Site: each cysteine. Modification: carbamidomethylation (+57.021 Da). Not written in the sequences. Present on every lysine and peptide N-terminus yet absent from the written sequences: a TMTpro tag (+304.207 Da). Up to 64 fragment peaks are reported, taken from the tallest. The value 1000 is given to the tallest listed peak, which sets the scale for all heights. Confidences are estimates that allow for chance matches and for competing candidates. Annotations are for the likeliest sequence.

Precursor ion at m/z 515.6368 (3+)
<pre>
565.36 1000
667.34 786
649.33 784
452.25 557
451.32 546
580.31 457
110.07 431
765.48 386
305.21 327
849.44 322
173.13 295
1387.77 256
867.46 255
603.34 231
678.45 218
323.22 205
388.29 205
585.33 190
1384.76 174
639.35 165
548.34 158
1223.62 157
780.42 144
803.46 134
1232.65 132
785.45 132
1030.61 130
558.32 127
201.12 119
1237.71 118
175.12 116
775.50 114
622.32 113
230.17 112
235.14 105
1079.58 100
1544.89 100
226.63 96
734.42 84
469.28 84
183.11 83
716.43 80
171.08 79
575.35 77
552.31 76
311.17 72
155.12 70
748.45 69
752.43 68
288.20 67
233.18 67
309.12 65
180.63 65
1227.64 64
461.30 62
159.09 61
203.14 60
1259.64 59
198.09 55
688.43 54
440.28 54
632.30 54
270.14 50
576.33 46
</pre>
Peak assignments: y1 = 451.32 | y2 = 565.36 | y3 = 678.45 | y4 = 765.48 | b1 = 452.25 | b2 = 580.31 | b3 = 667.34 | b4 = 780.42 | b5 = 867.46 | y2-NH3 = 548.34 | y4-NH3 = 748.45 | b3-CH4SO = 603.34 | b3-H2O = 649.33 | b4-CH4SO = 716.43 | b5-CH4SO = 803.46 | b5-H2O = 849.44 | a2 = 552.31 | a3 = 639.35 | a4 = 752.43 | parent = 1544.89 | internal-SL-CO = 173.13 | internal-SL-H2O = 183.11 | internal-SL = 201.12 | cleaved tag = 305.21
Match: M(ox)QSLSLNK
Estimated probability: 0.99
Modified residues: oxidation on M1; Elemental formula: C54[13C]14H119N13[15N]4O20S; Calculated mass: 1543.8889 Da; Error: -0.2 ppm; Explained intensity: 63%; Bonds covered: 7 of 7; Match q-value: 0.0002; Protein: 28 kDa heat- and acid-stable phosphoprotein (Pdap1, Q62785); Protein positions: 174-181; Order taken from the database: none

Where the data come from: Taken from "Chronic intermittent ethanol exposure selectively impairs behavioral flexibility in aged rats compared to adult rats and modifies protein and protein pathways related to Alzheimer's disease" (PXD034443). Species of origin: Rattus norvegicus. Sample conditions: material: hippocampus; time: aged (70 weeks old at start); tmt mix: ethanol gavage and water gavage rats; fraction: 10. Proteolysis was carried out with trypsin. MS instrument: Q Exactive HF.